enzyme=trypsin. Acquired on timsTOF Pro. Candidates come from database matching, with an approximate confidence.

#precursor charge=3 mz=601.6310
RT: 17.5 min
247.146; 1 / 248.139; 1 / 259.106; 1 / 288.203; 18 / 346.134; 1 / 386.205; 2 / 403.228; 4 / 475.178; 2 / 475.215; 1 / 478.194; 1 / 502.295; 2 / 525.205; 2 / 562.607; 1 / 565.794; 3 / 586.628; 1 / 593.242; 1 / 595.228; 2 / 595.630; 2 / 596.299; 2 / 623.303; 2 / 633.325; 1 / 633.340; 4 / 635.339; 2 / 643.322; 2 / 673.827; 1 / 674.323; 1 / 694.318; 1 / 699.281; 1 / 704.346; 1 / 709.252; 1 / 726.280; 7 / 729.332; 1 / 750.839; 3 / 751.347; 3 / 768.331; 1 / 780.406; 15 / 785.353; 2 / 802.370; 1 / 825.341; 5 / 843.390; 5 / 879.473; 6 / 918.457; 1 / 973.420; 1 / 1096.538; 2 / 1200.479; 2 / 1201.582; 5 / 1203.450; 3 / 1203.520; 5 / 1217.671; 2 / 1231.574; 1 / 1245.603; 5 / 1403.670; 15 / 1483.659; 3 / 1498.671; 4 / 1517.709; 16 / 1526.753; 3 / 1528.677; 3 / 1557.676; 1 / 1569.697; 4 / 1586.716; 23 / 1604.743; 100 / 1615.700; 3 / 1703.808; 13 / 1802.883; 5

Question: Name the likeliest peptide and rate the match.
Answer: VVSNGTDNHVFMVDLR (99%)

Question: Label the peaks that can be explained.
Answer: y2 (288.203), y3 (403.228), y4 (502.295), y5 (633.340), y6 (780.406), y7 (879.473), y9++ (565.794), y10 (1245.603), y10++ (623.303), y11++ (673.827), y12 (1403.670), y13 (1517.709), y14 (1604.743), y15 (1703.808), y3-NH3 (386.205), y13-NH3++ (750.839), y14-H2O (1586.716), b14-NH3 (1498.671), precursor-H2O+++ (595.630), precursor (1802.883), y11++ 13C (674.323), y13-NH3++ 13C (751.347)

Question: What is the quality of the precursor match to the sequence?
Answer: Since the calculated m/z is 601.6333, the error works out to -3.8 ppm.

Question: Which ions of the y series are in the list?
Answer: y2, y3, y4, y5, y6, y7, y9, y10, y11, y12, y13, y14 and y15.

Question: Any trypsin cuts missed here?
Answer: None.